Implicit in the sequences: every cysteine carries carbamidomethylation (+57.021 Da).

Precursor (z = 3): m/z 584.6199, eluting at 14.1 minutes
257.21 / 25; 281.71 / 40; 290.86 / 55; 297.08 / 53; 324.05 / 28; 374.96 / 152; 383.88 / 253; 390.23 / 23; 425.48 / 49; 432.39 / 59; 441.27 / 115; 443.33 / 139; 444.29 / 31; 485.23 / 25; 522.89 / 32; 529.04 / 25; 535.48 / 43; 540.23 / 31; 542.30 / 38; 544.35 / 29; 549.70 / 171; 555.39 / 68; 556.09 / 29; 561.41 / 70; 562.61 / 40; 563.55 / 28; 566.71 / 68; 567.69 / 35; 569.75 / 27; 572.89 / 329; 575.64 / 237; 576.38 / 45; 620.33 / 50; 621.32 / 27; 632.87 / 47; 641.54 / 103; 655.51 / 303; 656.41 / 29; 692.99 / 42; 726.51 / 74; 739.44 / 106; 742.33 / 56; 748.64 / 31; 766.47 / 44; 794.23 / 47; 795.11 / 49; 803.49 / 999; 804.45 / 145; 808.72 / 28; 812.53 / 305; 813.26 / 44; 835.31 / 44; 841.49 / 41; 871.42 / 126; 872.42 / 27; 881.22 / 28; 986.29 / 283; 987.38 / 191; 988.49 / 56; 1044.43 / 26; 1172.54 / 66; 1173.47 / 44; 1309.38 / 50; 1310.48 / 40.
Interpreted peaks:
443.33 y4
766.47 y7 +GEH
383.88 y7++
441.27 y8++ +D
726.51 y12++
812.53 y14++ +GD
742.33 b7
871.42 b8 +E
1172.54 b11 +DGE
655.51 b12++ +H
739.44 b14++ +PA
803.49 b15++ +K
257.21 y2-H2O
444.29 y4 13C
872.42 b8 13C
1173.47 b11 13C
Proposed sequence: AGGDRVWEDGEHPAKK
Est. probability: 0.99
Mods: none | Elemental formula: C75H114N24O25 | Matched intensity: 46% | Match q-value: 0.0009 | Neutral mass: 1750.838 Da | Order taken from the database: A1-G2, G3-D4, R5-W7, G10-E11, P13-A14

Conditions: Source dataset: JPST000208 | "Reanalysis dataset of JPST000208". The sample derives from Homo sapiens. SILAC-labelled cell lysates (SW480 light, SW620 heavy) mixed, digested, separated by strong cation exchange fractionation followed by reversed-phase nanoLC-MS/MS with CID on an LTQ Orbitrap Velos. Sample conditions: material: cultured cells; health: colorectal cancer; mixed cell lines: SW480 (non-metastatic) and SW620 (metastatic). Proteolysis: trypsin. The instrument was LTQ Orbitrap Velos. Fragment m/z values are accurate only to about 0.5.